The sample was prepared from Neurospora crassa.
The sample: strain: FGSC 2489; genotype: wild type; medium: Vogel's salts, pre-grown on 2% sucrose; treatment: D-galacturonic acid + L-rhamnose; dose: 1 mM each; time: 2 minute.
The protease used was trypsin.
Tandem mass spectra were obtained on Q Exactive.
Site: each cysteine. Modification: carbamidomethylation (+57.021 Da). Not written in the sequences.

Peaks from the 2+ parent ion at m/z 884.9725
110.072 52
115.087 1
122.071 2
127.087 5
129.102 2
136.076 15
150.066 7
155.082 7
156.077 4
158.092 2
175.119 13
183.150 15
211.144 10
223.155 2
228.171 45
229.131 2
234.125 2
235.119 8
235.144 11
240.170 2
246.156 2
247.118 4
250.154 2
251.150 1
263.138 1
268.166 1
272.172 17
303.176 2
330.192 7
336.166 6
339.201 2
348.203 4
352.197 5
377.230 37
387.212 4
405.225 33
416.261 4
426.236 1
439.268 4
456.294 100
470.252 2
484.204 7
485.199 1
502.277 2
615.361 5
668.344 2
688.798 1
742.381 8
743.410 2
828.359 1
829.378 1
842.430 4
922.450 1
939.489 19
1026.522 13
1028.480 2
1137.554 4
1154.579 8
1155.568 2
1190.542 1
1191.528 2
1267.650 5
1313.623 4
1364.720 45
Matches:
* GPLHPIQSPPSSDPIAR (99%)
Theoretical neutral mass: 1767.9268 Da
Cleavages seen: 11 of 16
Protein: Large ribosomal subunit protein uL5m (mrpl7, Q1K6P0)
Residues: 97-113
Taxon: Neurospora crassa
Residues the ladder does not order: G1-P2, P10-D13, P14-I15
Peak identities:
110.072 52 immonium H
115.087 1 ?
122.071 2 ?
127.087 5 a2
129.102 2 ?
136.076 15 ?
150.066 7 ?
155.082 7 b2
156.077 4 ?
158.092 2 y1-NH3
175.119 13 y1
183.150 15 int. PL-CO
211.144 10 int. PL
223.155 2 int. LH-CO
228.171 45 ?
229.131 2 y2-NH3
234.125 2 ?
235.119 8 int. HP
235.144 11 ?
240.170 2 a3
246.156 2 y2
247.118 4 ?
250.154 2 b3-H2O
251.150 1 int. LH
263.138 1 ?
268.166 1 b3
272.172 17 ?
303.176 2 ?
330.192 7 ?
336.166 6 ?
339.201 2 int. PIQ
348.203 4 int. PLH
352.197 5 ?
377.230 37 a4
387.212 4 b4-H2O
405.225 33 b4
416.261 4 ?
426.236 1 int. PIQS
439.268 4 y4-NH3
456.294 100 y4
470.252 2 y9 2+
484.204 7 int. PPSSD
485.199 1 ?
502.277 2 b5
615.361 5 b6
668.344 2 ?
688.798 1 ?
742.381 8 y14-H2O 2+
743.410 2 ?
828.359 1 ?
829.378 1 ?
842.430 4 y8
922.450 1 ?
939.489 19 y9
1026.522 13 y10
1028.480 2 ?
1137.554 4 y11-NH3
1154.579 8 y11
1155.568 2 ?
1190.542 1 ?
1191.528 2 ?
1267.650 5 y12
1313.623 4 ?
1364.720 45 y13